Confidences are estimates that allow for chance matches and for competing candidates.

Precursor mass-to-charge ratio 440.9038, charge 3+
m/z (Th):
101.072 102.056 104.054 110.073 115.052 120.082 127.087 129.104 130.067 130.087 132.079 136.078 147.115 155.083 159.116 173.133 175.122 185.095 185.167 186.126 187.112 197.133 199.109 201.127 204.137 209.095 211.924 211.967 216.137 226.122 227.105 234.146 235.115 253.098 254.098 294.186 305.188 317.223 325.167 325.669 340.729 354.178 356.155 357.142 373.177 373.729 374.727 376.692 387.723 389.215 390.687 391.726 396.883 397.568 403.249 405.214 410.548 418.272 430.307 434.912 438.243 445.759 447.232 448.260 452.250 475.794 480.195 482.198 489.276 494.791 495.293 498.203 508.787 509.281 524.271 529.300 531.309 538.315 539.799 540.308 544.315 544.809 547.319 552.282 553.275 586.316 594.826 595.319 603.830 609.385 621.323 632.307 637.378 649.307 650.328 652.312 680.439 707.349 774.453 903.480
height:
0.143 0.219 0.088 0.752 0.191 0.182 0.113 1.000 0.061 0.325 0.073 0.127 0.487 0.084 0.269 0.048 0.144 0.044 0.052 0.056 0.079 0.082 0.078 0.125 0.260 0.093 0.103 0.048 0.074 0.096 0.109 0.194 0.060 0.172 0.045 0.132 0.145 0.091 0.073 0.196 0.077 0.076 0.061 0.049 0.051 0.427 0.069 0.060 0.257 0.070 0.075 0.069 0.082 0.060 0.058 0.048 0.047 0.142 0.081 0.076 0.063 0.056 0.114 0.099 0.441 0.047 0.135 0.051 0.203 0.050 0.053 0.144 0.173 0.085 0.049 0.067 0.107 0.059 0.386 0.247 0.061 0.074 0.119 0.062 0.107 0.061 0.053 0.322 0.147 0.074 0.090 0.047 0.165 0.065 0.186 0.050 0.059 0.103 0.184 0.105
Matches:
  GGQTSIRPYWR: strong, 90%
Formula: C59H89N19O16
Explained intensity: 15%
Bond coverage: 8 of 10
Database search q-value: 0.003
Cleavage: one end was not made by the enzyme
Peak annotations:
| m/z | ion |
|---|---|
| 101.072 | imm Q |
| 115.052 | b2 |
| 136.078 | imm Y |
| 175.122 | y1 |
| 389.215 | y5^2+ |
| 445.759 | y6^2+ |
| 489.276 | y7^2+ |
| 524.271 | y3 |
| 539.799 | y8^2+ |
| 594.826 | y9-H2O^2+ |
| 595.319 | y9-NH3^2+ |
| 603.830 | y9^2+ |
| 621.323 | y4 |

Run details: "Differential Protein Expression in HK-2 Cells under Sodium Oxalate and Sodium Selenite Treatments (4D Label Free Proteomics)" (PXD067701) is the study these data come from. Origin (species): Homo sapiens. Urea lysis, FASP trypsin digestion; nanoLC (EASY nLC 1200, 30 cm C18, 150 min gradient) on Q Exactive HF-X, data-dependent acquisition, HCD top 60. The sample: strain: HK-2; material: cells. Proteins were proteolysed with trypsin. Precursors were fragmented using HCD.